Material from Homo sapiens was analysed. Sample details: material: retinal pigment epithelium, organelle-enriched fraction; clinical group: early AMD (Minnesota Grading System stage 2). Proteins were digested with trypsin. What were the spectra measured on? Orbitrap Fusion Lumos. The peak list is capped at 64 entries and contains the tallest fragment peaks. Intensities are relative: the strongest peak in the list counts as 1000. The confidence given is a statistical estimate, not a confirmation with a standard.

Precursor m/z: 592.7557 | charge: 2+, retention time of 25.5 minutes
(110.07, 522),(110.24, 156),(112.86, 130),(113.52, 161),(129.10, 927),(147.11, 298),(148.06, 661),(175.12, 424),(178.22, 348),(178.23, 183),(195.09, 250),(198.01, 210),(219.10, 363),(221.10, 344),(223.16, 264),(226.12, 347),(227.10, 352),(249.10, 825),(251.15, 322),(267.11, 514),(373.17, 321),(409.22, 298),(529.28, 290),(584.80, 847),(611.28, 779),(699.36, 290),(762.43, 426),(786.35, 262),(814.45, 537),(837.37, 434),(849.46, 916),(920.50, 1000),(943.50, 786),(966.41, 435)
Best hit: GHLTDSPEEAE
Estimated probability: 99%
Modifications: none
Formula: C48H73N13O22
Precursor error: -2.1 ppm
Bond coverage: 5 of 10
Taxon: Homo sapiens
Measured neutral mass: 1183.497 Da
Fragment matches: 611.28 [b6], 148.06 [y1], 110.07 [Imm-H], 966.41 [b9], 837.37 [b8], 219.10 [y2], 195.09 [b2]